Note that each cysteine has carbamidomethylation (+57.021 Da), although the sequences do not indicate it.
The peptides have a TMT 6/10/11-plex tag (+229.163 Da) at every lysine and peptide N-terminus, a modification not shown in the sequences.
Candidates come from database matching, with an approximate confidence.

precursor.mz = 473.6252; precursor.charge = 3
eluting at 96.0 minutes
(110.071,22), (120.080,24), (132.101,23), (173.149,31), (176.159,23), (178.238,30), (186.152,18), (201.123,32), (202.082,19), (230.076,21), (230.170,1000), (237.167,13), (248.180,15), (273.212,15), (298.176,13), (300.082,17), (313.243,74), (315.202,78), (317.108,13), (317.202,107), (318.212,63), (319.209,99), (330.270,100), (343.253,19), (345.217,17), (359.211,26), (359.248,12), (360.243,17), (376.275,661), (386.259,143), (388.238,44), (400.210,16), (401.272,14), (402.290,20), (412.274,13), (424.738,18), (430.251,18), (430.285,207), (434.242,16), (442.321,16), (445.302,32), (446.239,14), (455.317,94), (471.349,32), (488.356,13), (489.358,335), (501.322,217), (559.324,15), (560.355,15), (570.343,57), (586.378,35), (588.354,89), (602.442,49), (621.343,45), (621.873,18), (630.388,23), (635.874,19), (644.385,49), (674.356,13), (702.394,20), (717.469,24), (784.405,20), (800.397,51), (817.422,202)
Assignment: SLASNDLKL
Reliability: 99%
Competing matches: none
Mods: only the fixed ones | Precursor mass error: -0.6 ppm | Share of listed intensity explained: 56% | Bond coverage: 8 of 8 | Protein match: 3-hydroxyisobutyryl-CoA hydrolase (HIBCH, A0ABI7ZCK7) | Location: 410-418 | Species: Felis catus | Order taken from the database: none
Explained peaks:
y1+	132.10
intact tag	230.17
int(SND)	317.11
b1+	317.20
a2+	402.29
b2-H2O+	412.27
b2+	430.29
y2-H2O+	471.35
y2+	489.36
b3+	501.32
a4+	560.36
b4-H2O+	570.34
int(DLK)	586.38
b4+	588.35
y3+	602.44
b8-NH3++	635.87
b8++	644.39
b5+	702.39
y4+	717.47
b6-NH3+	800.40
b6+	817.42

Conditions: Biological source: Felis catus. The sample: material: kidney cortex. Digestion: trypsin. Instrument | Orbitrap Fusion Lumos.